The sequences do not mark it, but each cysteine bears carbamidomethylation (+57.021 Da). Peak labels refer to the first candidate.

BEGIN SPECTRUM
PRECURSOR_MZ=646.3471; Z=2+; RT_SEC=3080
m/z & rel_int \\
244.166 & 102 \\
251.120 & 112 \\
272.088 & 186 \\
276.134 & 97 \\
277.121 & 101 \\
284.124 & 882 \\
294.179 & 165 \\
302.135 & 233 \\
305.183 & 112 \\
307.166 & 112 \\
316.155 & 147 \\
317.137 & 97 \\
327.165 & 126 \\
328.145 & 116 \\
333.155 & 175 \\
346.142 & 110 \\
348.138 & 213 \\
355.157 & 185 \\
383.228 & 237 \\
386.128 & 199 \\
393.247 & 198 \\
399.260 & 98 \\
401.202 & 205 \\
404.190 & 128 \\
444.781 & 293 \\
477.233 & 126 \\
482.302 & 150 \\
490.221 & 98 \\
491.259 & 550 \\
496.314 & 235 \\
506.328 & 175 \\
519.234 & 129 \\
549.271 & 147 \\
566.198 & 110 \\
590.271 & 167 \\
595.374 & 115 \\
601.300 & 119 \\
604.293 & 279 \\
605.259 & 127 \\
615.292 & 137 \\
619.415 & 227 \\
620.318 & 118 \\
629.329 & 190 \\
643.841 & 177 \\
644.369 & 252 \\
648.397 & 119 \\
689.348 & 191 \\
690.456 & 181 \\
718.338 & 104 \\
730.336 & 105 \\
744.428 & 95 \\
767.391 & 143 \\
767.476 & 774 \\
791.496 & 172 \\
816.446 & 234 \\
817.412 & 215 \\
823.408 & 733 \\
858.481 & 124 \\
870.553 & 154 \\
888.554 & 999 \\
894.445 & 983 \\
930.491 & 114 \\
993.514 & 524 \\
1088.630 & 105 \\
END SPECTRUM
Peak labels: b3-H2O 272.09, y2 294.18, internal PTAL 383.23, b4-H2O 386.13, y3 393.25, internal TALL 399.26, y8 2+ 444.78, internal PTALL 496.31, y4 506.33, internal PTALLV 595.37, y5 619.42, y6 690.46, y7 791.50, y8-H2O 870.55, y8 888.55
Proposed sequence: SDSNPTALLVFK [0.99]
Modifications: none
Chemical formula: C58H94N14O19
Error: -1.8 ppm
Intensity explained: 25%
Bond coverage: 7 of 11
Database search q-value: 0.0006

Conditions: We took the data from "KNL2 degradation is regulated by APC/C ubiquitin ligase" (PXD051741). The sample analysed here came from Arabidopsis thaliana. Sample conditions: extract: IgG bead affinity purification, in-gel tryptic digest. The proteins underwent trypsin digestion. Spectrometer: maXis.